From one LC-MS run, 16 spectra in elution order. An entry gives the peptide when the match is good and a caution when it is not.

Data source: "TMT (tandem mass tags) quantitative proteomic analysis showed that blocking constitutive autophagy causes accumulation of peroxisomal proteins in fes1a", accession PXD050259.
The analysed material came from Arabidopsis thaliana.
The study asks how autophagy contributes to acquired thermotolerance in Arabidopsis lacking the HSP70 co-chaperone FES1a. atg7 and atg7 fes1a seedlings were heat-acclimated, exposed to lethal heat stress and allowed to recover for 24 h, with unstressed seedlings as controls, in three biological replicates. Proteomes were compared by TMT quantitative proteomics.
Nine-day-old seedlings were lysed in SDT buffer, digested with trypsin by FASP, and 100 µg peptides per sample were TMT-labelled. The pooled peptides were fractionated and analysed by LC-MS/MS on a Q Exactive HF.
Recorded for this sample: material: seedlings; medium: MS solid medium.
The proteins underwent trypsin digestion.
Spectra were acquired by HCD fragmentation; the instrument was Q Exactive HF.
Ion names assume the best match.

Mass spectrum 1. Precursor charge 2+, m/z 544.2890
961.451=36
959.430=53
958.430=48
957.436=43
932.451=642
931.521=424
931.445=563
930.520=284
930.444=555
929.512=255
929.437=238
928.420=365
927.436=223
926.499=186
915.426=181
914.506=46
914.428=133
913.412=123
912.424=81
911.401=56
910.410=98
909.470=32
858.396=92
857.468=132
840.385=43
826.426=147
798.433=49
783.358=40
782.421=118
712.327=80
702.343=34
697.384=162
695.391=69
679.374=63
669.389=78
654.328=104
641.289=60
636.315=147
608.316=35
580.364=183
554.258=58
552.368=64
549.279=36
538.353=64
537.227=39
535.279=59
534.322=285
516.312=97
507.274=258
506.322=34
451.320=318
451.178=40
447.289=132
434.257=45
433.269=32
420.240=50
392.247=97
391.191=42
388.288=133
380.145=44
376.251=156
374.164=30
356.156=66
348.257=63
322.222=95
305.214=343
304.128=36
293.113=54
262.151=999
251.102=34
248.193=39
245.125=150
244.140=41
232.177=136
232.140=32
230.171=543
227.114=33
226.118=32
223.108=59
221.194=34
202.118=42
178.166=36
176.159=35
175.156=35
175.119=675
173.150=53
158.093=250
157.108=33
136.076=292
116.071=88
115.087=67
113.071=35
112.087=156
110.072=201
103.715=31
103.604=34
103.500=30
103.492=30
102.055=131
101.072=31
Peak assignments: {"102.055": "imm E", "112.087": "imm R-NH3", "136.076": "imm Y", "157.108": "y1-H2O", "158.093": "y1-NH3", "175.119": "y1", "244.140": "y2-H2O", "245.125": "y2-NH3", "262.151": "y2", "305.214": "intact tag", "348.257": "a1", "374.164": "y3-NH3", "376.251": "b1", "380.145": "internal-SYE", "391.191": "y3", "447.289": "b2", "506.322": "a3", "516.312": "b3-H2O", "534.322": "b3", "535.279": "p-H2O^2", "537.227": "y4-NH3", "554.258": "y4", "641.289": "y5", "669.389": "a4", "679.374": "b4-H2O", "697.384": "b4", "712.327": "y6", "798.433": "a5", "826.426": "b5"}
Plausible peptides:
#1 [TMTpro]-AASYESR (confident, 99%)

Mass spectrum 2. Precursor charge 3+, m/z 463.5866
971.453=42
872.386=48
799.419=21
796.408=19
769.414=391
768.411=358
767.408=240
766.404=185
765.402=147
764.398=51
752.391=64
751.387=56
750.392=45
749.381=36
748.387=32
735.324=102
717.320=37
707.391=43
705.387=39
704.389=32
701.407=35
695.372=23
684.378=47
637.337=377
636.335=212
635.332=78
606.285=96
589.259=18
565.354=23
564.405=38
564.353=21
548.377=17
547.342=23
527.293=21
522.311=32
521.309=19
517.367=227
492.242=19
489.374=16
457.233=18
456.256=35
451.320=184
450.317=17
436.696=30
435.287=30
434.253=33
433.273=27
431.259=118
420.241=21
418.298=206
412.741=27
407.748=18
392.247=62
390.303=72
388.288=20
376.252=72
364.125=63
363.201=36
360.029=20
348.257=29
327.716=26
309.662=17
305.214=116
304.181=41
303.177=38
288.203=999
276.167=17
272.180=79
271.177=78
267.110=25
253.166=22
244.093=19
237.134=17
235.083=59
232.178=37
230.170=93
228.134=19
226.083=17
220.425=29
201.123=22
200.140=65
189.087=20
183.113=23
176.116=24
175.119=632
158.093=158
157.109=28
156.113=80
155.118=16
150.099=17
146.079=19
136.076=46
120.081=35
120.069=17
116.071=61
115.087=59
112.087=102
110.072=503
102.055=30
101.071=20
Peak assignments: {"102.055": "imm E", "110.072": "imm H", "112.087": "imm R-NH3", "157.109": "y1-H2O", "158.093": "y1-NH3", "175.119": "y1", "305.214": "intact tag", "327.716": "b3^2", "363.201": "y3", "390.303": "a1", "418.298": "b1", "436.696": "y7^2", "489.374": "a2", "492.242": "y4", "517.367": "b2", "589.259": "y5-NH3", "606.285": "y5", "717.320": "y6-H2O", "735.324": "y6", "872.386": "y7", "971.453": "y8"}
Plausible peptides:
#1 [TMTpro]-IVHENETSR (confident, 99%)

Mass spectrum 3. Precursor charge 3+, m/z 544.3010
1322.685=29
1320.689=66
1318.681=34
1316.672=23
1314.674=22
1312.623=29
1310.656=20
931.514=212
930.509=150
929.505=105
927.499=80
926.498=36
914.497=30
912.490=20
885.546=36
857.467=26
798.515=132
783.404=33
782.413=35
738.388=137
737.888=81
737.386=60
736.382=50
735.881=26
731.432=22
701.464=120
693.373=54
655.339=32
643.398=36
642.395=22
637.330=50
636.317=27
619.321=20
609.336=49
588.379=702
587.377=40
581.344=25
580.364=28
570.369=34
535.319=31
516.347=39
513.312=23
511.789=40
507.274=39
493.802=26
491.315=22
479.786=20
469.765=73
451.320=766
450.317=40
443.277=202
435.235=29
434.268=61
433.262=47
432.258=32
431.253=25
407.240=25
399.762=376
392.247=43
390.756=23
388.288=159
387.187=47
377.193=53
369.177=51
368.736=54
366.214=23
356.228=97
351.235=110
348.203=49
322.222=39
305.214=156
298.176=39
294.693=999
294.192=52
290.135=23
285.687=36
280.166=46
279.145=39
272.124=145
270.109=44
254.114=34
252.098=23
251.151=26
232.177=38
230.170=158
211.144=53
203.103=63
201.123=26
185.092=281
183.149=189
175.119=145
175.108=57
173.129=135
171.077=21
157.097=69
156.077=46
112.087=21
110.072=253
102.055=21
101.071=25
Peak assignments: {"102.055": "imm E", "112.087": "imm R-NH3", "175.119": "y1", "305.214": "intact tag", "368.736": "y3^2", "392.247": "b1", "469.765": "y5^2", "491.315": "b2", "693.373": "b4"}
Plausible peptides:
#1 [TMTpro]-SVSDSDK[TMTpro]ER (fairly confident, 90%)

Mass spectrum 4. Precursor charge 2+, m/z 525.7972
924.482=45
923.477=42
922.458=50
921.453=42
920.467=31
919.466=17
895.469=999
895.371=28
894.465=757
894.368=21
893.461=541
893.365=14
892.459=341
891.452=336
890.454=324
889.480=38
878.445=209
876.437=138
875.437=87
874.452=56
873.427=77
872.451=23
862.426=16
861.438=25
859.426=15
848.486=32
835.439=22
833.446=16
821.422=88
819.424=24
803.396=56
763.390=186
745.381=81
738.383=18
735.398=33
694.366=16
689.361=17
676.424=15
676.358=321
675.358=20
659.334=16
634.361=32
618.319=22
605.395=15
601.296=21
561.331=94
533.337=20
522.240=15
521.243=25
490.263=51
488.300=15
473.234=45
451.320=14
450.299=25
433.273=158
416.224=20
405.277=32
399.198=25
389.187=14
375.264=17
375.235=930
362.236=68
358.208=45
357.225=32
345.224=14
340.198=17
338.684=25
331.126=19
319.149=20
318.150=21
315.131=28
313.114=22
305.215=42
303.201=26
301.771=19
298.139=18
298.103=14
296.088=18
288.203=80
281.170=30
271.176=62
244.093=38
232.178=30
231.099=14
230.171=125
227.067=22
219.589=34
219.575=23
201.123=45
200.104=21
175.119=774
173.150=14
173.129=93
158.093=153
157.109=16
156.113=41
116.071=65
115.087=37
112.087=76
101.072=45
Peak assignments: {"101.072": "imm Q", "112.087": "imm R-NH3", "157.109": "y1-H2O", "158.093": "y1-NH3", "175.119": "y1", "271.176": "y2-NH3", "288.203": "y2", "305.215": "intact tag", "313.114": "internal-QDS-H2O", "315.131": "internal-AQD", "331.126": "internal-QDS", "357.225": "y3-H2O", "358.208": "y3-NH3", "362.236": "b1", "375.235": "y3", "405.277": "a2", "433.273": "b2", "473.234": "y4-NH3", "490.263": "y4", "533.337": "a3", "561.331": "b3", "601.296": "y5-NH3", "618.319": "y5", "659.334": "b4-NH3", "676.358": "b4", "689.361": "y6", "735.398": "a5", "745.381": "b5-H2O", "763.390": "b5"}
Plausible peptides:
#1 [TMTpro]-GAQDSLR (confident, 99%)

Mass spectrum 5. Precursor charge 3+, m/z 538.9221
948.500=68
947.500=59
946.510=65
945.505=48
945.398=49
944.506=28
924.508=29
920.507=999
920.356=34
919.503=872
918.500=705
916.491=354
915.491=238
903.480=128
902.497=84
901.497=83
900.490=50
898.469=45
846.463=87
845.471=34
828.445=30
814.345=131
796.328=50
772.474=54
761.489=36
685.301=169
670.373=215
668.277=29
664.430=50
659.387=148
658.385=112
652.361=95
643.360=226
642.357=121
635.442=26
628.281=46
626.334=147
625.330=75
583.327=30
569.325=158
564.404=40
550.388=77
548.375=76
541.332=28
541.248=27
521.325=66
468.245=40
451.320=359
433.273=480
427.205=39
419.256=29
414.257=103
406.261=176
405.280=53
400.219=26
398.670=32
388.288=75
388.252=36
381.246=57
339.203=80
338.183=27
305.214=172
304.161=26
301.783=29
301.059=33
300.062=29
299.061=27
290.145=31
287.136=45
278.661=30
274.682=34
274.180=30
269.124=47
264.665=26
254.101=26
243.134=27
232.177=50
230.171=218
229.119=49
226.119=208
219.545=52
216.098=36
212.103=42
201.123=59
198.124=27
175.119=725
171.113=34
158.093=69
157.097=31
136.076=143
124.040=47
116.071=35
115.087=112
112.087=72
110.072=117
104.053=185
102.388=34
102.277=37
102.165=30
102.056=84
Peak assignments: {"102.056": "imm E", "104.053": "imm M", "110.072": "imm H", "112.087": "imm R-NH3", "136.076": "imm Y", "158.093": "y1-NH3", "175.119": "y1", "290.145": "y2", "305.214": "intact tag", "398.670": "y7-H2O^2", "406.261": "b1", "427.205": "y3", "541.248": "y4", "541.332": "a2", "569.325": "b2", "628.281": "y5", "652.361": "b3-H2O", "668.277": "y6-NH3", "670.373": "b3", "685.301": "y6", "796.328": "y7-H2O", "814.345": "y7"}
Plausible peptides:
#1 [TMTpro]-TYTMEGSNHDR (confident, 99%)

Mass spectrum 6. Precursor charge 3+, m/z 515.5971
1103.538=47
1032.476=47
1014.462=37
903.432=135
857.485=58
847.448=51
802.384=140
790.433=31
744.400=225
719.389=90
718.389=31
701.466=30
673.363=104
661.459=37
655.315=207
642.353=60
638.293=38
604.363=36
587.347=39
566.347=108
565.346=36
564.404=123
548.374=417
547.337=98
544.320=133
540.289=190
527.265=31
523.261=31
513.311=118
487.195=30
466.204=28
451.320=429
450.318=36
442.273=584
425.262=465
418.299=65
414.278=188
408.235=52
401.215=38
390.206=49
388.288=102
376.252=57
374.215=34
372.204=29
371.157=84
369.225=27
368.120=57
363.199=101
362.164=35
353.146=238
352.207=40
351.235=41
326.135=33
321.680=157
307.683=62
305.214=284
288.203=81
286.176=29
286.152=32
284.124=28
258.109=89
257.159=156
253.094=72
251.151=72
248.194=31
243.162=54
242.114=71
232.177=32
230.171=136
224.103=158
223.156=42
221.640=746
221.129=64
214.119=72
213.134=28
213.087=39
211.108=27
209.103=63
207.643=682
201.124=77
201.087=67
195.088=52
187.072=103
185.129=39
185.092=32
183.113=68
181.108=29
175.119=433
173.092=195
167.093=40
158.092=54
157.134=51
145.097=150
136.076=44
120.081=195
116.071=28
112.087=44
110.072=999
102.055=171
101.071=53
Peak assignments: {"102.055": "imm E", "110.072": "imm H", "112.087": "imm R-NH3", "120.081": "imm F", "158.092": "y1-NH3", "173.092": "internal-AE-CO", "175.119": "y1", "201.087": "internal-AE", "213.134": "y3^2", "221.640": "b1^2", "223.156": "internal-HL-CO", "251.151": "internal-HL", "253.094": "internal-DH", "257.159": "b2^2", "288.203": "y2", "305.214": "intact tag", "321.680": "b3^2", "363.199": "b4-H2O^2", "368.120": "internal-DDH", "372.204": "b4^2", "408.235": "y3-NH3", "414.278": "a1", "425.262": "y3", "442.273": "b1", "513.311": "b2", "523.261": "y4-NH3", "540.289": "y4", "638.293": "y5-NH3", "642.353": "b3", "655.315": "y5", "802.384": "y6", "903.432": "y7", "1014.462": "y8-H2O", "1032.476": "y8"}
Plausible peptides:
#1 [TMTpro]-HAETFDDHLR (confident, 99%)

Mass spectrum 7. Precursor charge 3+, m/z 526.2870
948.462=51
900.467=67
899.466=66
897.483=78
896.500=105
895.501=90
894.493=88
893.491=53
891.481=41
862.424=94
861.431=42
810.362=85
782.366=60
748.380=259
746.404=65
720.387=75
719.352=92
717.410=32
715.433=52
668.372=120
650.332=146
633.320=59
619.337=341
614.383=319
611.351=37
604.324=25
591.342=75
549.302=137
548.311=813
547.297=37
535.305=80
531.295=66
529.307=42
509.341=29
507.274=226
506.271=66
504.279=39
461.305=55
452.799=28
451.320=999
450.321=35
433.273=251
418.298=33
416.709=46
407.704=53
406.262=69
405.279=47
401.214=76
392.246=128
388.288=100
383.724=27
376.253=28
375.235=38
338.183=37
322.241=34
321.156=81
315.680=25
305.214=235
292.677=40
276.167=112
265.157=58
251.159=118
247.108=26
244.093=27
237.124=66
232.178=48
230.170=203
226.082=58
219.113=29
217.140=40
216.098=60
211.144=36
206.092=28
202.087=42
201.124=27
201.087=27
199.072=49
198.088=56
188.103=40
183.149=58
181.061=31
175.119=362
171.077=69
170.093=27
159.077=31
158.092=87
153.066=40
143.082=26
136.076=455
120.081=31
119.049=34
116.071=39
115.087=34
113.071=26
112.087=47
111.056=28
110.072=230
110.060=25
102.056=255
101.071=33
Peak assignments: {"101.071": "imm Q", "102.056": "imm E", "136.076": "imm Y", "305.214": "intact tag", "405.279": "a1", "433.273": "b1", "451.320": "y1", "506.271": "y6-H2O^2", "591.342": "a3", "614.383": "y2", "619.337": "b3", "715.433": "y3", "720.387": "a4", "748.380": "b4", "862.424": "b5"}
Plausible peptides:
#1 [TMTpro]-QDAENTYK[TMTpro] (confident, 99%)

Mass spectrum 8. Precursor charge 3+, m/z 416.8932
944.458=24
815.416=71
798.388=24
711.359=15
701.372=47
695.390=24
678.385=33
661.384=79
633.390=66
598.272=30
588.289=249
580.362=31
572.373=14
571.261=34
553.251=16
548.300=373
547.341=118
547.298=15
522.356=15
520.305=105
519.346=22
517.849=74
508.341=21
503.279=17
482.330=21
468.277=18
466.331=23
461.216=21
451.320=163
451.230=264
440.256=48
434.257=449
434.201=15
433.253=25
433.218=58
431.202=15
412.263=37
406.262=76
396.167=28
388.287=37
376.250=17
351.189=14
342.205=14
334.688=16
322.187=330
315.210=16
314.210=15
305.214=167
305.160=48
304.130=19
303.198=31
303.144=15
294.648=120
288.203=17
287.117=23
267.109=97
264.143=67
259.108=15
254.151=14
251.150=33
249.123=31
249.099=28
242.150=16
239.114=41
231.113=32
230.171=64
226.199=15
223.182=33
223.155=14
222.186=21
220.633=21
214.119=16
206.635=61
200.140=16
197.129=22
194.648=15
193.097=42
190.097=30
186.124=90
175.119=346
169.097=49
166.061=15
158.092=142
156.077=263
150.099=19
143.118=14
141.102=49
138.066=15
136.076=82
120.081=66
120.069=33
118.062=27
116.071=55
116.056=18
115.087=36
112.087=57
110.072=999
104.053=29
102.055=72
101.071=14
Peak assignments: {"102.055": "imm E", "110.072": "imm H", "112.087": "imm R-NH3", "120.081": "imm F", "158.092": "y1-NH3", "175.119": "y1", "223.155": "internal-LH-CO", "239.114": "internal-HE-CO", "249.099": "internal-HE-H2O", "251.150": "internal-LH", "267.109": "internal-HE", "294.648": "y4^2", "305.160": "y2-NH3", "305.214": "intact tag", "322.187": "y2", "351.189": "y5^2", "406.262": "a1", "433.218": "y3-H2O", "434.201": "y3-NH3", "434.257": "b1", "451.230": "y3", "520.305": "a2", "548.300": "b2", "571.261": "y4-NH3", "588.289": "y4", "633.390": "a3", "661.384": "b3", "701.372": "y5", "798.388": "y6-NH3", "815.416": "y6"}
Plausible peptides:
#1 [TMTpro]-ENLHEFR (confident, 99%)

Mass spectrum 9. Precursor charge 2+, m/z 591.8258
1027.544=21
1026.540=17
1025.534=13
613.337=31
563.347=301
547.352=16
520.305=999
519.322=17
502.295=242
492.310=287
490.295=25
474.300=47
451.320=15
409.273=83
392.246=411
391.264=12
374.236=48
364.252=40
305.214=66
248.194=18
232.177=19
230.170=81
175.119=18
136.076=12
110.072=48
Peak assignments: {"136.076": "imm Y", "175.119": "y1", "305.214": "intact tag"}
Plausible peptides:
#1 [TMTpro]-IENSPYR (tentative, 60%)

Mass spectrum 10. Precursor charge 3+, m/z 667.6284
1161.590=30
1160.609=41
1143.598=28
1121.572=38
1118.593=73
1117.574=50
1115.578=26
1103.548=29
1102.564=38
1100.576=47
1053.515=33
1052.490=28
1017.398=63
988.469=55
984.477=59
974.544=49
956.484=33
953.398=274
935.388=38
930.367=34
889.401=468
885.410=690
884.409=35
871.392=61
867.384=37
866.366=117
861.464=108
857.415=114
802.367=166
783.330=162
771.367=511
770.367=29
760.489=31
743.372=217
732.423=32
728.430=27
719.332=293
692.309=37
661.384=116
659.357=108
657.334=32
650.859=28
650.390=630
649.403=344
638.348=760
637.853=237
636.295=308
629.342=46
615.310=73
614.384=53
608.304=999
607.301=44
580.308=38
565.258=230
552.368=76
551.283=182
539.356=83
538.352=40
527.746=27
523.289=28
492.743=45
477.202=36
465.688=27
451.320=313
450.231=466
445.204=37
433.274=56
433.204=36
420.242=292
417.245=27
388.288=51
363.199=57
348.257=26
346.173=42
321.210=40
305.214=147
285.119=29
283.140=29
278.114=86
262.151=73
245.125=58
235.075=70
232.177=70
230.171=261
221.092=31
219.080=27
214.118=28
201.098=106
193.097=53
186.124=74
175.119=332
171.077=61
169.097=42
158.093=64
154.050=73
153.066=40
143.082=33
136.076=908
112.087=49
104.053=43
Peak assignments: {"104.053": "imm M", "112.087": "imm R-NH3", "136.076": "imm Y", "158.093": "y1-NH3", "175.119": "y1", "186.124": "internal-NV-CO", "193.097": "internal-GY-CO", "214.118": "internal-NV", "219.080": "internal-M[Oxidation]A", "221.092": "internal-GY", "235.075": "internal-SM[Oxidation]", "245.125": "y2-NH3", "262.151": "y2", "278.114": "internal-YN", "305.214": "intact tag", "346.173": "y3-NH3", "363.199": "y3", "420.242": "b1", "433.204": "y4-NH3", "450.231": "y4", "465.688": "y8^2", "523.289": "a2", "551.283": "b2", "565.258": "y5", "580.308": "a3", "608.304": "b3", "636.295": "y6", "719.332": "y7-CH4SO", "743.372": "a4", "771.367": "b4", "783.330": "y7", "857.415": "a5", "866.366": "y8-CH4SO", "885.410": "b5", "930.367": "y8", "953.398": "y9-CH4SO", "956.484": "a6", "984.477": "b6", "1017.398": "y9"}
Plausible peptides:
#1 [TMTpro]-DMGYNVSM[Oxidation]M[Oxidation]ADSTSR (confident, 99%)

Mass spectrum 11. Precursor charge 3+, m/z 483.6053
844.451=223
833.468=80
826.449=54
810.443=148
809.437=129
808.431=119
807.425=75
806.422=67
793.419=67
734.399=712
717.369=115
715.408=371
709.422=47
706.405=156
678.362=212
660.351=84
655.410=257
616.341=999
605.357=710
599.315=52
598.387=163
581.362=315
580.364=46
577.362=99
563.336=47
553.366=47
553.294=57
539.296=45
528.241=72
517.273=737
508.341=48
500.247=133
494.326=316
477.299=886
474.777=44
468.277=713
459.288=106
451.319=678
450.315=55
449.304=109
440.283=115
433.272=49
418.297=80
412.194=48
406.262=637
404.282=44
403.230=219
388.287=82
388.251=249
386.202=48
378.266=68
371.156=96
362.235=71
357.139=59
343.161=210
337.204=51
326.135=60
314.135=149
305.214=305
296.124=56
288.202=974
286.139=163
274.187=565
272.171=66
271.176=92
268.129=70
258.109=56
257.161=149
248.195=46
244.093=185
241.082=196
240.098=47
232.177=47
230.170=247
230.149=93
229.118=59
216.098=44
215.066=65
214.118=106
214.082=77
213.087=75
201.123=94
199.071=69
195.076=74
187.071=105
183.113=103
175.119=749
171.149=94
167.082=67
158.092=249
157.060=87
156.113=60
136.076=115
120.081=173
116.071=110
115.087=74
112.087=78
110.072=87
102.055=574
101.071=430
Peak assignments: {"101.071": "imm Q", "102.055": "imm E", "112.087": "imm R-NH3", "158.092": "y1-NH3", "175.119": "y1", "201.123": "internal-EV-CO", "214.118": "internal-VN", "216.098": "internal-NE-CO", "229.118": "internal-EV", "240.098": "internal-QE-H2O", "244.093": "internal-NE", "257.161": "y2-NH3", "258.109": "internal-QE", "274.187": "y2", "305.214": "intact tag", "343.161": "internal-VNE", "378.266": "a1", "386.202": "y3-NH3", "403.230": "y3", "406.262": "b1", "449.304": "a2", "459.288": "b2-H2O", "477.299": "b2", "500.247": "y4-NH3", "517.273": "y4", "577.362": "a3", "599.315": "y5-NH3", "605.357": "b3", "616.341": "y5", "706.405": "a4", "715.408": "y6", "717.369": "b4-NH3", "734.399": "b4", "826.449": "y7-H2O", "833.468": "b5", "844.451": "y7"}
Plausible peptides:
#1 [TMTpro]-TAQEVVNEVR (confident, 99%)

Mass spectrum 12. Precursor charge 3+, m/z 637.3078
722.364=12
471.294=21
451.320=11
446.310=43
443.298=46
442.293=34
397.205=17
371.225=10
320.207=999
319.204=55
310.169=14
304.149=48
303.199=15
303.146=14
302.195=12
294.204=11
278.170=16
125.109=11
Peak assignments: {"722.364": "b4"}
Plausible peptides:
#1 [TMTpro]-SSQDINEWDQPMR (tentative, 60%)

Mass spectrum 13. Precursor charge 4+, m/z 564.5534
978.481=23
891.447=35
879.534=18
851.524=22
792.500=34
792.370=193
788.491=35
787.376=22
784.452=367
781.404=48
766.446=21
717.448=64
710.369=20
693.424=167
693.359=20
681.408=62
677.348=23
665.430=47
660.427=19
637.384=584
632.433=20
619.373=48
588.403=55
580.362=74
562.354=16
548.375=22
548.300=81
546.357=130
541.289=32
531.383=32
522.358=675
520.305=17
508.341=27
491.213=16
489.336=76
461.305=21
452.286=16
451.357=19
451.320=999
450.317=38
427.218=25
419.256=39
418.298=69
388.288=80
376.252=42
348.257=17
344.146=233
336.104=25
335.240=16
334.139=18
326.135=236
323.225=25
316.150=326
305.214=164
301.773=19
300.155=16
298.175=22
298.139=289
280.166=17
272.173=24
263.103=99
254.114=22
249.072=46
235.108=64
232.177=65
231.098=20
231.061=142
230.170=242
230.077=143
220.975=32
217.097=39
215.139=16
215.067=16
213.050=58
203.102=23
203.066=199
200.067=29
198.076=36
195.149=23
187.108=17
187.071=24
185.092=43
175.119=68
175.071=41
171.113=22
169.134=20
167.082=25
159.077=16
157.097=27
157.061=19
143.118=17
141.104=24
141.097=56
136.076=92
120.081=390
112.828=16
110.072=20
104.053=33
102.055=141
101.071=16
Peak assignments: {"102.055": "imm E", "305.214": "intact tag", "419.256": "b1", "451.320": "y1", "520.305": "a2", "548.300": "b2", "562.354": "y2-H2O", "580.362": "y2", "677.348": "b3", "681.408": "y3", "781.404": "y12-NH3^2", "792.370": "b4", "851.524": "y5", "891.447": "b5", "978.481": "b6"}
Plausible peptides:
#1 [TMTpro]-NEEDVSPSLEGLTEK[TMTpro] (confident, 99%)

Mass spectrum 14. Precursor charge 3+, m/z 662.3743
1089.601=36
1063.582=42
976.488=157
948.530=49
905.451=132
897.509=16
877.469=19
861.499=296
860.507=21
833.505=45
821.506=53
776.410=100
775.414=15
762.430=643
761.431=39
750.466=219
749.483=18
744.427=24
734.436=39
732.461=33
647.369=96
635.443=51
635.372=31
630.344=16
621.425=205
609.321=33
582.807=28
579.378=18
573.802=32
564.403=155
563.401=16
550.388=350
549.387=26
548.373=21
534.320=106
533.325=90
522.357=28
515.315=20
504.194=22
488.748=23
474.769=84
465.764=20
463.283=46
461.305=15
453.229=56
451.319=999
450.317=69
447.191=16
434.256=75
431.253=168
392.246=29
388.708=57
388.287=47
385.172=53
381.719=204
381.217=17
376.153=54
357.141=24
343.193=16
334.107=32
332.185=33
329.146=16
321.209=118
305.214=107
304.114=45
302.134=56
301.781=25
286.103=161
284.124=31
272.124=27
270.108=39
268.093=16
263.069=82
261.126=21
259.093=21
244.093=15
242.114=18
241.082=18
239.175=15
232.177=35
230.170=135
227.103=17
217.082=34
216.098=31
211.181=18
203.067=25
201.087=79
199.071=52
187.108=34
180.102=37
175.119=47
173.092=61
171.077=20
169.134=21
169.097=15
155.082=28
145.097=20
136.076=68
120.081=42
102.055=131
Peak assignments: {"102.055": "imm E", "145.097": "internal-TA-CO", "155.082": "internal-TA-H2O", "169.097": "internal-VS-H2O", "173.092": "internal-TA", "187.108": "internal-VS", "199.071": "internal-DT-H2O", "201.087": "internal-AE", "203.067": "internal-SD", "217.082": "internal-DT", "272.124": "internal-AAE", "284.124": "internal-VSD-H2O", "286.103": "internal-SDT-H2O", "302.134": "internal-VSD", "304.114": "internal-SDT", "305.214": "intact tag", "392.246": "b1", "451.319": "y1", "463.283": "b2", "534.320": "b3", "550.388": "y2", "621.425": "y3", "732.461": "y4-H2O", "734.436": "a5", "744.427": "b5-H2O", "750.466": "y4", "762.430": "b5", "821.506": "y5", "833.505": "a6", "861.499": "b6", "948.530": "b7"}
Plausible peptides:
#1 [TMTpro]-SAAEVVSDTAEAVK[TMTpro] (confident, 99%)

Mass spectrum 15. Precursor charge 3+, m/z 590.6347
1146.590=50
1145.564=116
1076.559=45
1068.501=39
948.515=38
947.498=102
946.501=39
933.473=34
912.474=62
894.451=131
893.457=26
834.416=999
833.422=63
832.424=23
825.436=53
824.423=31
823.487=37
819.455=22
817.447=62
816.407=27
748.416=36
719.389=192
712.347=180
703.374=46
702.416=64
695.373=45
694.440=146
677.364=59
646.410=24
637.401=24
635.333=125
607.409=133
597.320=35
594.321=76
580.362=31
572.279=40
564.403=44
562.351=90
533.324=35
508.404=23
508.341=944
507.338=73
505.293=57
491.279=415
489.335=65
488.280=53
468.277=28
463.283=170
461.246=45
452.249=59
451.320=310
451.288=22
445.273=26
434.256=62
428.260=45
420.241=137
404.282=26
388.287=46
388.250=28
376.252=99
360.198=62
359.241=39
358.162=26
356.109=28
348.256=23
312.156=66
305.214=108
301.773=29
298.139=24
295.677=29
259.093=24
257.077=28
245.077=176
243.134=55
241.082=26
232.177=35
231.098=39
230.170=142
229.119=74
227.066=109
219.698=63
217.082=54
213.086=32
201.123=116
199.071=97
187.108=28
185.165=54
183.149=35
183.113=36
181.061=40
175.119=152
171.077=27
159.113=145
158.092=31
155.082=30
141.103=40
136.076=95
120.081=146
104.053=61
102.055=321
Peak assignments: {"102.055": "imm E", "104.053": "imm M", "158.092": "y1-NH3", "175.119": "y1", "305.214": "intact tag", "348.256": "a1", "359.241": "y3", "376.252": "b1", "445.273": "b2-H2O", "463.283": "b2", "488.280": "y4", "594.321": "b3", "677.364": "b4-H2O", "695.373": "b4", "702.416": "y6", "817.447": "y7", "824.423": "b5", "946.501": "y8", "1068.501": "b7"}
Plausible peptides:
#1 [TMTpro]-ASMTEEDLTELAR (fairly confident, 90%)
Probable second peptide in the scan: [TMTpro]-DAVEDLESVGK[TMTpro] (3+), giving y1 451.320, b2 491.279, y2 508.341, y3 607.409, y4 694.440, b4 719.389, y5 823.487, b5 834.416, b6 947.498

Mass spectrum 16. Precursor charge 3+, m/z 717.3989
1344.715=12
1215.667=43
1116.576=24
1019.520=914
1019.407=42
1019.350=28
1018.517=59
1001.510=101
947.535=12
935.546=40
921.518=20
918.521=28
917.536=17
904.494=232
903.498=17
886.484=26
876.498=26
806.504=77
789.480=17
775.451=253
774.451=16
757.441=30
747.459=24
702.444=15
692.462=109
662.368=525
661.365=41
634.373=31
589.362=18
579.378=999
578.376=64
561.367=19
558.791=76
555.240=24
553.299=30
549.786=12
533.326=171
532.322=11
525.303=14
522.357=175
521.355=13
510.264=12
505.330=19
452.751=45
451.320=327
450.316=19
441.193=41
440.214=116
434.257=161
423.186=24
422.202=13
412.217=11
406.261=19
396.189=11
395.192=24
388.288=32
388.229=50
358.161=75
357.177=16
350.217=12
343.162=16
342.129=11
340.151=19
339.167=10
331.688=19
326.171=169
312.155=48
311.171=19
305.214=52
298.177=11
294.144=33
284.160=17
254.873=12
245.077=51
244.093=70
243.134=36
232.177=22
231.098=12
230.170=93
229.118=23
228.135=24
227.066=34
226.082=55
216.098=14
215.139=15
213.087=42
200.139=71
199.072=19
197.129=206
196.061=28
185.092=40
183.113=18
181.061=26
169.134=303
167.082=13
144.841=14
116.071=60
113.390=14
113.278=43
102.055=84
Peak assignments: {"102.055": "imm E", "169.134": "internal-PV-CO", "185.092": "internal-DP-CO", "197.129": "internal-PV", "200.139": "internal-NI-CO", "213.087": "internal-DP", "215.139": "internal-EL-CO", "216.098": "internal-EN-CO", "226.082": "internal-EN-H2O", "227.066": "internal-ED-H2O", "228.135": "internal-NI", "229.118": "internal-VE", "243.134": "internal-EL", "244.093": "internal-EN", "245.077": "internal-ED", "305.214": "intact tag", "312.155": "internal-DPV", "326.171": "internal-PVE", "339.167": "internal-ENI-H2O", "340.151": "internal-LED-H2O", "342.129": "internal-EDP", "343.162": "internal-VEN", "357.177": "internal-ENI", "358.161": "internal-LED", "406.261": "a1", "434.257": "b1", "440.214": "internal-PVEN", "451.320": "y1", "505.330": "a2", "522.357": "y2", "533.326": "b2", "553.299": "internal-PVENI", "561.367": "y3-H2O", "579.378": "y3", "634.373": "a3", "662.368": "b3", "692.462": "y4", "747.459": "a4", "757.441": "b4-H2O", "775.451": "b4", "789.480": "y5-NH3", "806.504": "y5", "876.498": "a5", "886.484": "b5-H2O", "904.494": "b5", "917.536": "y6-H2O", "918.521": "y6-NH3", "935.546": "y6", "1001.510": "b6-H2O", "1019.520": "b6", "1116.576": "b7"}
Plausible peptides:
#1 [TMTpro]-EVELEDPVENIGAK[TMTpro] (confident, 99%)